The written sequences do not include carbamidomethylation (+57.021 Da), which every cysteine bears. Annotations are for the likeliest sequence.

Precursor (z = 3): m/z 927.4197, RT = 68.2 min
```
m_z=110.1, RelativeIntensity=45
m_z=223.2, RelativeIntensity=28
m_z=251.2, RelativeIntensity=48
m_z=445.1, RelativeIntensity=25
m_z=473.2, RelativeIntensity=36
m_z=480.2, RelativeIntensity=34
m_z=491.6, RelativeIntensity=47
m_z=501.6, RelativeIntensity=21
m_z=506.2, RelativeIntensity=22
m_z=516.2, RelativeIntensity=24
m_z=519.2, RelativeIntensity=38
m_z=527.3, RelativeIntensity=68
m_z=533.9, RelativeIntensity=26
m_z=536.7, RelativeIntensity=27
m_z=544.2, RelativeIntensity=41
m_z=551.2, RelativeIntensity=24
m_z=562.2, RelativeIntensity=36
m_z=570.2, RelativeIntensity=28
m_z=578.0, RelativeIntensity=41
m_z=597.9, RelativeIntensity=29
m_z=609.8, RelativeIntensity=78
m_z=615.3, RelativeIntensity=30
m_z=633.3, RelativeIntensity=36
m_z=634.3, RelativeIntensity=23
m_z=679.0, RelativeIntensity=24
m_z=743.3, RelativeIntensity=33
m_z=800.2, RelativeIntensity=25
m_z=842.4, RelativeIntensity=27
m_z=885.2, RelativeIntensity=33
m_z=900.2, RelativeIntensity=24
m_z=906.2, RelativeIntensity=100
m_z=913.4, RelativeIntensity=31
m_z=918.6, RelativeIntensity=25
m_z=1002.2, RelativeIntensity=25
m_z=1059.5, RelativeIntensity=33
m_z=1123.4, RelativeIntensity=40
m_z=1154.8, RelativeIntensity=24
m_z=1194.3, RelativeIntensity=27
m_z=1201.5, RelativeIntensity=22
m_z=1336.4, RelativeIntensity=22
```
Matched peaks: {"y9++": 570.2, "y22++": 1154.8, "b4": 473.2, "b5 +A": 544.2, "b6 +A": 615.3, "b7 +Q": 743.3, "b8 +V": 842.4, "b9 +A": 913.4, "b11++ +SA": 536.7, "b19++": 918.6, "a4": 445.1, "a5": 516.2, "y14+++ or b11-H2O++": 527.3, "imm. H": 110.1}
Proposed sequence: TM[+15.9949]SHAAQVASAMILAAAGHEDDFM[+31.9898]TR
Probability: 30%
Other possibilities: other, probability 70%
Precursor neutral mass: 2779.237 Da

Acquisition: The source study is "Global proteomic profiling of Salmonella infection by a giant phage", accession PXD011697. Species sampled: Salmonella phage SPN3US. Sample details: material: cells; medium: M9CA medium with glucose. Protease for the digest: trypsin. These spectra were measured on Orbitrap Fusion Lumos. Fragment tolerance: 0.5 m/z.